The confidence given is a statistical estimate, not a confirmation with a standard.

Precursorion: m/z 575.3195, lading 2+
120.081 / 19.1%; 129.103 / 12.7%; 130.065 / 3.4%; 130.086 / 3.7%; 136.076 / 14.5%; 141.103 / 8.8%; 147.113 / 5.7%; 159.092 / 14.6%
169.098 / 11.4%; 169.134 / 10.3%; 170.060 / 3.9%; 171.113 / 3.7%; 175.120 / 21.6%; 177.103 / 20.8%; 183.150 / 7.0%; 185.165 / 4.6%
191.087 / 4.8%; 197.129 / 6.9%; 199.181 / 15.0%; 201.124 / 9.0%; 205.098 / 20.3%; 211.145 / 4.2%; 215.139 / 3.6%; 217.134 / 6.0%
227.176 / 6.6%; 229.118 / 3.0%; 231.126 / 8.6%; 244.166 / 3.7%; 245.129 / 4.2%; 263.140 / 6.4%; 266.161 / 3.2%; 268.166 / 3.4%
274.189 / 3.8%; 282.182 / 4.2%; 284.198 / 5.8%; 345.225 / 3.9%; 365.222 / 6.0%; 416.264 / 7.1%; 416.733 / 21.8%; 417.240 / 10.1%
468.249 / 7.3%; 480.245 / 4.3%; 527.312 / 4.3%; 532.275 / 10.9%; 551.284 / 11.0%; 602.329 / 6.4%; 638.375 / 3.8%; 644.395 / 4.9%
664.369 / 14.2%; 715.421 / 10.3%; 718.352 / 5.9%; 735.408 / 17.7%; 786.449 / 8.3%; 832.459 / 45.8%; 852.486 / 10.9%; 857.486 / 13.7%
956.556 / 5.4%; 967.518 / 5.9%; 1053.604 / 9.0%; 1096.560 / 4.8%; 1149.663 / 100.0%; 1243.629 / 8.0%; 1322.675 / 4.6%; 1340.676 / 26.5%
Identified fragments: 147.113 [y1 +K] | 365.222 [y3 +FA] | 480.245 [y4 +D] | 551.284 [y5 +A] | 664.369 [y6 +I] | 735.408 [y7 +A] | 832.459 [y8 +P] | 416.733 [y8++] | 205.098 [b2 +GF] | 129.103 [y1-H2O] | 130.086 [y1-NH3] | 201.124 [y2-NH3] | 177.103 [a2] | 282.182 [internal LPA] | 468.249 [internal PAIAD] | 120.081 [imm F]
Leading candidate: GFLPAIADFAK
Reliability: secure
Runners-up: none found
Modifications: none
Molecular formula: C56H84N12O14
Theoretical neutral mass: 1148.6230 Da
Mass error: +1.3 ppm
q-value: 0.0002
Taxon: Streptomyces rimosus

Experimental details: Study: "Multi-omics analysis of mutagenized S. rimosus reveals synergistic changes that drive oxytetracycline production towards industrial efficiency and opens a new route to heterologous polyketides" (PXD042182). Species sampled: Streptomyces rimosus subsp. rimosus. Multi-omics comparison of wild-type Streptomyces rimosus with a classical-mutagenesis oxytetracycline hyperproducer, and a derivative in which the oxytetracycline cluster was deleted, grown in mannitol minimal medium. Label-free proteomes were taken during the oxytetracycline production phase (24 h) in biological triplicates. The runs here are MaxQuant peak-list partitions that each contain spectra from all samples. The sample: material: cells. Proteolytic enzyme: trypsin. Spectra were acquired on Q Exactive HF. Fragment peaks have been charge-reduced to 1+ wherever their charge could be determined.